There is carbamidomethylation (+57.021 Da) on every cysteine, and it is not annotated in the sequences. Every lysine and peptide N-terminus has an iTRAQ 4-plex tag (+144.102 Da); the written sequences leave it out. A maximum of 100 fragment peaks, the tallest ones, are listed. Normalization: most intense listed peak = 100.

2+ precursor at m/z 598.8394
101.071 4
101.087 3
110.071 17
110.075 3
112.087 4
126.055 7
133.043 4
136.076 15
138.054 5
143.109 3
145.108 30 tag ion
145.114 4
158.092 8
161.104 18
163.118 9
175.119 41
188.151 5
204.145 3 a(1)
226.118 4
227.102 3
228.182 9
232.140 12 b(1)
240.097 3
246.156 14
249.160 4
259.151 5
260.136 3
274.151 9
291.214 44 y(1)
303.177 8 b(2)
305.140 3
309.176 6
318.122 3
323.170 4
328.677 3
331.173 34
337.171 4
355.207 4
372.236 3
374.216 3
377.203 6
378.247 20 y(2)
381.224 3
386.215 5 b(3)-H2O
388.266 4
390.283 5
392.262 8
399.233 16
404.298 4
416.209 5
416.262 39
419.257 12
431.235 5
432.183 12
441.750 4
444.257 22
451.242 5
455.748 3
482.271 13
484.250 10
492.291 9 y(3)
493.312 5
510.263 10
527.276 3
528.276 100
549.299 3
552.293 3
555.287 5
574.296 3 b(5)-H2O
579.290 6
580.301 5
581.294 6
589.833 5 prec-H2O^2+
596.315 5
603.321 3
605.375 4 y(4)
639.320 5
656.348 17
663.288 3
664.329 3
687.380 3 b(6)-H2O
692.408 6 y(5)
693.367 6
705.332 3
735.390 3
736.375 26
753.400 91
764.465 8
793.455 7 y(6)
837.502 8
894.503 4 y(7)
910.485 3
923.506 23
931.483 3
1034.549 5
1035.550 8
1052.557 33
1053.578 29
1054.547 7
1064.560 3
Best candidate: SATTSLNSK
Est. probability: 0.90
Runners-up: n/a
Chemical formula: C44[13C]6H89N13[15N]2O18; Monoisotopic mass: 1195.6652 Da; Share of listed intensity explained: 16%; Cleavages seen: 8 of 8; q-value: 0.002; From protein: T-complex protein 1 subunit delta (Cct4, P80315); Protein's organism: Mus musculus; Neutral mass: 1195.664 Da; Specificity: one end was not made by the enzyme; Order not shown by the fragments: none

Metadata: Material from Mus musculus was analysed. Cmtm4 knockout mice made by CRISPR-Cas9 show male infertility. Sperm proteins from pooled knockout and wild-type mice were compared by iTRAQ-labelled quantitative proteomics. Sample conditions: material: sperm; itraq mix: Cmtm4 knockout and wild type. The peptides result from digestion with trypsin. These spectra were measured on Q Exactive.